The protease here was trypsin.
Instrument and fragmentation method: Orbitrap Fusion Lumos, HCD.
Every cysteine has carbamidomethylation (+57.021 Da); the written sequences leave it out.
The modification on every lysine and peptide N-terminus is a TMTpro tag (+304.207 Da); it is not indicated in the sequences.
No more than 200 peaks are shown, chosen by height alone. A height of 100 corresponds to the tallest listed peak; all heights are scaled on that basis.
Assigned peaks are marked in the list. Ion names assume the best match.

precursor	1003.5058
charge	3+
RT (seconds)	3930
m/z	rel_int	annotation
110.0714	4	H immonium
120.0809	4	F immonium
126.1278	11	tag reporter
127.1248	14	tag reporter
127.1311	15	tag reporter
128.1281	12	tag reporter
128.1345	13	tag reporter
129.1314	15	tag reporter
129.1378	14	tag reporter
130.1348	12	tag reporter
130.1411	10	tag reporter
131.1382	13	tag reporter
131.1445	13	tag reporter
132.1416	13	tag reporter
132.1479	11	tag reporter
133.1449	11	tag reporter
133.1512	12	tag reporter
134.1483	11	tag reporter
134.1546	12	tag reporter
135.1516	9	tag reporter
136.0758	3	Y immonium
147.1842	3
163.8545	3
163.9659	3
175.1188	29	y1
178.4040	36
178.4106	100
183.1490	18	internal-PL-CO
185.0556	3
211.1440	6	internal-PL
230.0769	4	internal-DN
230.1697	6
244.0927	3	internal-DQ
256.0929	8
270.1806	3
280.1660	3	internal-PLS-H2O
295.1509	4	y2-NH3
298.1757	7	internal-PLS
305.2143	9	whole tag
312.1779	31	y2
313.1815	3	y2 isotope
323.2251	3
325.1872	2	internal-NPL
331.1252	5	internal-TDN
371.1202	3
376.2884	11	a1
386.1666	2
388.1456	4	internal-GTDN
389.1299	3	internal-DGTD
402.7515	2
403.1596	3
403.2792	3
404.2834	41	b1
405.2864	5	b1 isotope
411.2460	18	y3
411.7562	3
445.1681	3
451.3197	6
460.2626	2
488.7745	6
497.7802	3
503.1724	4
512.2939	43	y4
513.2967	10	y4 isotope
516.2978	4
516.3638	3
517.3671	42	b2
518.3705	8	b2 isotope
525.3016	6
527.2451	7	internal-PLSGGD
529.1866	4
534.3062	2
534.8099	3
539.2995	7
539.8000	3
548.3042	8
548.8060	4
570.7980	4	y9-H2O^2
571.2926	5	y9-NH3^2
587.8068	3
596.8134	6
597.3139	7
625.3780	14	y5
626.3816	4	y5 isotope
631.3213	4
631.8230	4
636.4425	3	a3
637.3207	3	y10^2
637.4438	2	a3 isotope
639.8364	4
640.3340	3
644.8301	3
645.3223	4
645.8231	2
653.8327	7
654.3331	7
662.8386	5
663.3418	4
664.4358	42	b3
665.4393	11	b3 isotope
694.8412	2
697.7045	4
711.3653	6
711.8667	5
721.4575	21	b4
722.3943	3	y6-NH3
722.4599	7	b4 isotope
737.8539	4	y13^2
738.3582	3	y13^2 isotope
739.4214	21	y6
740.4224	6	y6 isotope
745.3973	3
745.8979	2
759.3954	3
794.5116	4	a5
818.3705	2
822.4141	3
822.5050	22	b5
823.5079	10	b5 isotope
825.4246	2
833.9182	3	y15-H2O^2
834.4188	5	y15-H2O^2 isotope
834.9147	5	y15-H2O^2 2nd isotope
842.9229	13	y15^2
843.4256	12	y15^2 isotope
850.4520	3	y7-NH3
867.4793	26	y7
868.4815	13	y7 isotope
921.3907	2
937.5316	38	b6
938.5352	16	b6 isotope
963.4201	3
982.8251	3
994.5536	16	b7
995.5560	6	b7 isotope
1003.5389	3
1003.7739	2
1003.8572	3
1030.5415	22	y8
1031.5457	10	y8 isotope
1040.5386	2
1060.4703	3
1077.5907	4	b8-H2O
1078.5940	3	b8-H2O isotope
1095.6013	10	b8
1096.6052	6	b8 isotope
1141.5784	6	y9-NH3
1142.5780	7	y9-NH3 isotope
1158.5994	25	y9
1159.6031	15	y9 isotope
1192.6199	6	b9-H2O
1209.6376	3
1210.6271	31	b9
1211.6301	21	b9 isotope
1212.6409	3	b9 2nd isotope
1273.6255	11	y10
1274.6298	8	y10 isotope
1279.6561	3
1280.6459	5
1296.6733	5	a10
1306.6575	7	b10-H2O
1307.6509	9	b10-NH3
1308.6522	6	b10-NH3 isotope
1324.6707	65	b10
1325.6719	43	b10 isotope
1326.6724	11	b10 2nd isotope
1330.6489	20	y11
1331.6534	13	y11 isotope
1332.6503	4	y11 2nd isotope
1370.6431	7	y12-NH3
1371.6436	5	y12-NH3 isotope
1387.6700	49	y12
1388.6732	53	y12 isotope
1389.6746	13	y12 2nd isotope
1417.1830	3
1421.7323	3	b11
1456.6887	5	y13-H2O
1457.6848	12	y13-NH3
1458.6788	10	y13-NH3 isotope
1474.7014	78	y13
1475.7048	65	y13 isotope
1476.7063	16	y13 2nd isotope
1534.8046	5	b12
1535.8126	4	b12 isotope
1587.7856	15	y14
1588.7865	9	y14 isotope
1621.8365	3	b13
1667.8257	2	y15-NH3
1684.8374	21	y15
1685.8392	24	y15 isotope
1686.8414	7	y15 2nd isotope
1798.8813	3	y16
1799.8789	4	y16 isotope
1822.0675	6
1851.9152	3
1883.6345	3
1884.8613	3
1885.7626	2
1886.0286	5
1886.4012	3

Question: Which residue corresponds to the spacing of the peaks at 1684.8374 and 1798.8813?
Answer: The interval measures 114.0439 and matches asparagine (N), residue mass 114.0429.

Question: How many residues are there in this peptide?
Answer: It contains 25 residues.

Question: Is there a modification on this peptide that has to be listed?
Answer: No, none to report.

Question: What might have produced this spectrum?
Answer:
1. VLFGTDGTDNPLSGGDQYQNITVHR [confident]

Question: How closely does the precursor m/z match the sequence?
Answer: Using the theoretical m/z of 1003.5059, one obtains an error of -0.1 ppm.